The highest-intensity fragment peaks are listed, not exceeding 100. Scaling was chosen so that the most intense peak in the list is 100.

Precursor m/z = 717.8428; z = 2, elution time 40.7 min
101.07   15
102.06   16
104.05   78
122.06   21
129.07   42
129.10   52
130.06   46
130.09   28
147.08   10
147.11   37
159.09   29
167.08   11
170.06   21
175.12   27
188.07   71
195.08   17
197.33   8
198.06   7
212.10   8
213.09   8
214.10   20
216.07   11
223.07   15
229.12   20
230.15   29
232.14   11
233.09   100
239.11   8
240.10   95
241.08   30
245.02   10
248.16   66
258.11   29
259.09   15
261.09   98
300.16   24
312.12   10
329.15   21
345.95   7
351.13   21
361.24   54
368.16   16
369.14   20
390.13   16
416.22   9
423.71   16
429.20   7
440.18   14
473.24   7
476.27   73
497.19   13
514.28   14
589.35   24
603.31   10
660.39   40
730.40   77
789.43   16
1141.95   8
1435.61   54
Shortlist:
1. MEEQQEAIDLTK: very high
Mods: none; Calculated mass: 1433.6708 Da; Intensity explained: 59%; Bonds covered: 9 of 11; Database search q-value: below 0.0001; Measured neutral mass: 1433.671 Da; Order not fixed by the main ion series: M1-E2
Matched peaks: 101.07 immonium Q; 102.06 immonium E; 104.05 immonium M; 129.10 y1-H2O; 130.09 y1-NH3; 147.11 y1; 229.12 internal-ID; 230.15 y2-H2O; 233.09 a2; 240.10 internal-EQ-H2O; 241.08 internal-EE-H2O; 248.16 y2; 258.11 internal-EQ; 259.09 internal-EE; 261.09 b2; 300.16 internal-AID; 329.15 internal-QEA; 361.24 y3; 390.13 b3; 429.20 internal-EAID; 476.27 y4; 589.35 y5; 660.39 y6; 789.43 y7

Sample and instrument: The origin of the sample is Priestia megaterium NBRC 15308 = ATCC 14581. The study examines the expression of two isoleucyl-tRNA synthetase genes (ileS1, constitutive; ileS2, stress-induced and conferring mupirocin resistance) in Priestia megaterium. Cells were grown under control conditions and with mupirocin, and their proteomes were analysed. Protein digestion was performed with trypsin. The instrument in this experiment was Q Exactive.